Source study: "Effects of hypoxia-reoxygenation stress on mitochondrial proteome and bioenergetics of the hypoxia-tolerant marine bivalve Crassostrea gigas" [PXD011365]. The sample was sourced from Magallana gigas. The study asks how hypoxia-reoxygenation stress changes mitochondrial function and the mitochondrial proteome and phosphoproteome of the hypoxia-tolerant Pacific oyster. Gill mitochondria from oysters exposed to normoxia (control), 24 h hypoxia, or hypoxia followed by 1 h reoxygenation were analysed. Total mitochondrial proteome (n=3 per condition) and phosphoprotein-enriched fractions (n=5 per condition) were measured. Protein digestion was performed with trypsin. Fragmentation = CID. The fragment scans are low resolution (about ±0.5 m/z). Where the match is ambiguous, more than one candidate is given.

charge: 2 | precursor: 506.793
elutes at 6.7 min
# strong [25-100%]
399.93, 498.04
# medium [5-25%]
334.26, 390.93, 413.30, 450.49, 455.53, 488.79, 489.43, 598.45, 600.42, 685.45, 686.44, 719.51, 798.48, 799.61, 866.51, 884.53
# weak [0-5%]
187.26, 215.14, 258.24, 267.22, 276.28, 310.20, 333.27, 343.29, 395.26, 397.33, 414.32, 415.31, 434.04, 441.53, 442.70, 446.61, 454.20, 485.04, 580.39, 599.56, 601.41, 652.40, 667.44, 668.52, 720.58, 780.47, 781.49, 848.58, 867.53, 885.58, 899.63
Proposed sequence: LTISGKHEK
Confidence: confident
Molecular formula: C44H77N13O14
Calculated monoisotopic mass: 1011.5713 Da
Explained intensity: 81%
Cleavages seen: 7 of 8
Order not shown by the fragments: G5-K6
Peak identities: prec-18^2 = 498.04, y7^2 = 399.93, y6 = 685.45, y7 = 798.48, y3 = 413.30, y8^2 = 450.49, b8 = 866.51, y5 = 598.45, y7-18^2 = 390.93, b7-18 = 719.51, y6 isotope = 686.44, y7 isotope = 799.61, b6 = 600.42, y6-18 = 667.44, b2 = 215.14, b8 isotope = 867.53, y2-18 = 258.24, y2 = 276.28, a2 = 187.26, y3 isotope = 414.32, b3-18 = 310.20, y7-18 = 780.47, y5 isotope = 599.56, y3-18 = 395.26, y5-18 = 580.39, b6 isotope = 601.41, b4-18 = 397.33, y6-18 isotope = 668.52